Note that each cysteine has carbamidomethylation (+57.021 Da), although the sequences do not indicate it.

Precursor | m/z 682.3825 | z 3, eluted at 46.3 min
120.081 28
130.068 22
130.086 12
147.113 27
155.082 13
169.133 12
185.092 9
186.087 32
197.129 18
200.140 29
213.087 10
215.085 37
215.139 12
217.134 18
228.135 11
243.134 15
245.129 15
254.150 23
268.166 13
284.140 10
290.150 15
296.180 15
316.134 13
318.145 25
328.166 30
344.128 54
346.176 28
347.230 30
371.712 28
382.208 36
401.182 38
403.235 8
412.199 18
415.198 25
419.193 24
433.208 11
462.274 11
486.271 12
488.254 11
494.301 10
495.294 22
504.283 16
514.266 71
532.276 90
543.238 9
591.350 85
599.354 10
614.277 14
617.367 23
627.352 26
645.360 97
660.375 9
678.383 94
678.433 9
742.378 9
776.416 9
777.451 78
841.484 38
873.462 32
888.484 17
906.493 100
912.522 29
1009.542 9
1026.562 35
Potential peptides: {"IPGYTIPVANIEVSPFTVK": "98%"}
Mods: none
Molecular formula: C97H153N21O27
Monoisotopic mass: 2044.1245 Da
Precursor mass error: +0.6 ppm
Explained intensity: 75%
Backbone bonds with an ion: 13 of 18
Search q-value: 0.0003
Annotated peaks:
mz,ion
906.493,y8
645.360,b6
678.383,y6
532.276,b5
591.350,y5
777.451,y7
514.266,b5-H2O
841.484,b8
382.208,internal PVAN
1026.562,b10
186.087,internal AN
328.166,internal PFT-H2O
347.230,y3
912.522,b9
200.140,internal NI-CO
120.081,imm(F)
346.176,internal PFT
147.113,y1
627.352,b6-H2O
318.145,internal PGY
419.193,internal PGYT
617.367,a6
495.294,internal PVANI
217.134,internal PF-CO
197.129,internal PV
888.484,y8-H2O
504.283,a5
296.180,y5++
243.134,internal IE
245.129,internal PF
155.082,internal PG
268.166,b3
215.139,internal TI
169.133,internal PV-CO
130.086,y1-NH3
433.208,internal SPFT
228.135,internal NI
494.301,y4
660.375,y6-H2O
1009.542,b10-NH3
185.092,internal SP

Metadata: The protease here was trypsin. Spectra from Q Exactive.